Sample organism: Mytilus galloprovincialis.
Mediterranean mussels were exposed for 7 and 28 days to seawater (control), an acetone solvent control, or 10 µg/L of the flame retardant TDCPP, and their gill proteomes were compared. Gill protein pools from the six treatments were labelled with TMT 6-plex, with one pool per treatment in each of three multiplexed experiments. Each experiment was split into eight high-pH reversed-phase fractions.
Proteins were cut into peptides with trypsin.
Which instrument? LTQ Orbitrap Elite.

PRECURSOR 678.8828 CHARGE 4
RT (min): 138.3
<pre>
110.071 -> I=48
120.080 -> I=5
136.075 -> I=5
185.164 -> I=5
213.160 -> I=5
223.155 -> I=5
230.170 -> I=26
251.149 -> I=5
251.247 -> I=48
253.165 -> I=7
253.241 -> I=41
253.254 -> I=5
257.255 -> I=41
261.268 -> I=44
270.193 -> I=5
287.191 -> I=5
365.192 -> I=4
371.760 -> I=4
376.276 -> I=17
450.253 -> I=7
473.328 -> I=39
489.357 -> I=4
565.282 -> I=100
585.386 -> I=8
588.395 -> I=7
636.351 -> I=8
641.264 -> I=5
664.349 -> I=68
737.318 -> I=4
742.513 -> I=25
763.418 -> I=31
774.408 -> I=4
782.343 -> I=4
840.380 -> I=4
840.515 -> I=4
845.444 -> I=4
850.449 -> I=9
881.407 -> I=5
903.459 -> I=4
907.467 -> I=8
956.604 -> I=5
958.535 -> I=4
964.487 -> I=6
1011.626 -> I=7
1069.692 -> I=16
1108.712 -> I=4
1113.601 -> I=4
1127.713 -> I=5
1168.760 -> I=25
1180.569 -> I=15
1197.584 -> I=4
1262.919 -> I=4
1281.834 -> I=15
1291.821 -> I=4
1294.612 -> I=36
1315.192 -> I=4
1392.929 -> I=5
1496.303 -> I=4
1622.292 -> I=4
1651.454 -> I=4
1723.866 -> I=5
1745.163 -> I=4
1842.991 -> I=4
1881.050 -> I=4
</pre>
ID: [TMT6plex]-GYDVVSGGTDNHLVLVDLRPK[TMT6plex], probability 99%
Modified residues: a TMT 6/10/11-plex tag on the N-terminus and a TMT 6/10/11-plex tag on K21
Elemental formula: C115[13C]8H200N30[15N]2O36
Mass error: +0.3 ppm
Explained intensity: 63%
Backbone bonds with an ion: 17 of 20
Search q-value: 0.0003
Source protein: Serine hydroxymethyltransferase (MGAL_10B048734, A0A8B6GKD8)
Position in protein: 349-369
Protein's organism: Mytilus galloprovincialis
Matched peaks:
mz,ion
376.276,y1
473.328,y2
742.513,y4
371.760,y4²⁺
956.604,y6
1069.692,y7
1168.760,y8
1281.834,y9
287.191,b1
450.253,b2
565.282,b3
664.349,b4
763.418,b5
850.449,b6
907.467,b7
964.487,b8
1180.569,b10
1294.612,b11
840.515,y5-NH3
636.351,a4
185.164,internal-LV-CO
213.160,internal-LV
223.155,internal-HL-CO
251.149,internal-HL
270.193,internal-LR
365.192,internal-NHL
110.071,Imm-H
136.075,Imm-Y
230.170,whole tag